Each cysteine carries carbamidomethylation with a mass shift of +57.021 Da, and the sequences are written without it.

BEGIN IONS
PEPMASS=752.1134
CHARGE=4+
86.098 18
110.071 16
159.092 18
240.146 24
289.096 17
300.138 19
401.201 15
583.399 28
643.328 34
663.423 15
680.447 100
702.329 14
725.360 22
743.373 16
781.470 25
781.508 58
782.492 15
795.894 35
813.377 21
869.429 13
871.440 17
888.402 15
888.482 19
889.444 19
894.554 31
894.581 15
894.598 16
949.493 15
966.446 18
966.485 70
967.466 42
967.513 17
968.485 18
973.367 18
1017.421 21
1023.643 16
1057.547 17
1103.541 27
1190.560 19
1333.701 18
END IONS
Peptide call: ATQCQLEADVLWSDVVSHPPEGPWQR
P(correct): 0.90
PTMs: only the fixed ones
Molecular formula: C132H197N37O42S
Precursor error: +3.6 ppm
Bonds covered: 8 of 25
Protein match: DNA polymerase delta catalytic subunit (POLD1, P28340)
Protein positions: 281-306
Taxon: Homo sapiens
Residues whose order the peaks leave open: A1-L6, E7-D9, V10-W12, S13-V16, P20-E21, G22-R26
Identified fragments: 966.485 y8 | 795.894 y14^2+ | 643.328 y5 | 1103.541 y9 | 1017.421 b9 | 1190.560 y10 | 159.092 imm W | 86.098 imm L/I | 110.071 imm H | 743.373 y13-H2O^2+ | 702.329 b6 | 869.429 y7

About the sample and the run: The sample originates from Homo sapiens. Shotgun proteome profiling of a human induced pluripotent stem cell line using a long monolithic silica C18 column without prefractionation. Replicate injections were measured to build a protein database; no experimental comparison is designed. Experimental condition: material: induced pluripotent stem cells; strain: 32R1-P32. Protein cleavage by trypsin. Instrument: TripleTOF 5600.